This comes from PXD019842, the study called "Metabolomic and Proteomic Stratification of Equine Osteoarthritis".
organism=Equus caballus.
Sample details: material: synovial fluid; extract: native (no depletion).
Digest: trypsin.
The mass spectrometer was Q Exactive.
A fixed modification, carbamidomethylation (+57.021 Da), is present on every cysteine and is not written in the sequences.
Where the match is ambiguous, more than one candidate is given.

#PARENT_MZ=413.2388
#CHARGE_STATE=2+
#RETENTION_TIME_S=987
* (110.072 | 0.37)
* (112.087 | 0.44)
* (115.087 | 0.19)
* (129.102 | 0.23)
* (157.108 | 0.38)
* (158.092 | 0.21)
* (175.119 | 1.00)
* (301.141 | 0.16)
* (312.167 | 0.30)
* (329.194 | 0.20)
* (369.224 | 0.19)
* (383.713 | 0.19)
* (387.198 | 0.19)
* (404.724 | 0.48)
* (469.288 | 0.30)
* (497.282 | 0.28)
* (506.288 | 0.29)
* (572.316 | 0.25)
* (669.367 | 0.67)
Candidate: RTAPAPGR
Match probability: 0.98
Modified residues: none
Theoretical neutral mass: 824.4617 Da
Share of listed intensity explained: 68%
Bonds covered: 4 of 7
From protein: Chromatin assembly factor 1 subunit A (CHAF1A, A0A9L0QWW4)
Protein positions: 163-170
Species: Equus caballus
Observed mass: 824.463 Da
Peptide ends: one end was not made by the enzyme
Interpreted peaks: 175.12 -> y1 +R, 669.37 -> y7, 329.19 -> b3 +RTA, 497.28 -> b5 +PA, 157.11 -> y1-H2O, 158.09 -> y1-NH3, 312.17 -> b3-NH3, 469.29 -> a5, 404.72 -> prec-NH3++, 112.09 -> Imm-R-NH3